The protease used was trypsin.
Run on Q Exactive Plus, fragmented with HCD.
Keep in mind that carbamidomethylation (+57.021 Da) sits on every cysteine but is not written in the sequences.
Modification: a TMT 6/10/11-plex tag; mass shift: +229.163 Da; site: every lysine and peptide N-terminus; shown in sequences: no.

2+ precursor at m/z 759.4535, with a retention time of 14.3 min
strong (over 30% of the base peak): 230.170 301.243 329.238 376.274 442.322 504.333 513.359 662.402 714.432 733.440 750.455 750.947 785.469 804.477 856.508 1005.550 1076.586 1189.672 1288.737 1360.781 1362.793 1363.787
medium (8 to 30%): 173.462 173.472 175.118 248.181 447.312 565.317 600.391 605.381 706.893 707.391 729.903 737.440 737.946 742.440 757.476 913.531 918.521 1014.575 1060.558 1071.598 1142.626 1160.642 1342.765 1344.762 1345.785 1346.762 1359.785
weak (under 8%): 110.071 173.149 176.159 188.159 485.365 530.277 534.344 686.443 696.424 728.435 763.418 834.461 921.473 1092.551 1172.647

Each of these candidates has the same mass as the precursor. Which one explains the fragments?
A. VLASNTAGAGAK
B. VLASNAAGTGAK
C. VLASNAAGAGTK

B
Count the b and y ions that match: 16 for A, 22 for B and 19 for C.

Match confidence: firm, 99%
Fragment ions:
- tag ion, 230.170
- a1, 301.243
- b1, 329.238
- y1, 376.274
- b2, 442.322
- y2, 447.312
- a3, 485.365
- y3, 504.333
- b3, 513.359
- b4, 600.391
- y4, 605.381
- y5, 662.402
- a5, 686.443
- b5-H2O, 696.424
- b5, 714.432
- y6, 733.440
- p-H2O^2, 750.455
- p-NH3^2, 750.947
- a6, 757.476
- b6, 785.469
- y7, 804.477
- b7, 856.508
- b8, 913.531
- y8, 918.521
- y9, 1005.550
- b9, 1014.575
- b10, 1071.598
- y10, 1076.586
- b11, 1142.626
- y11-NH3, 1172.647
- y11, 1189.672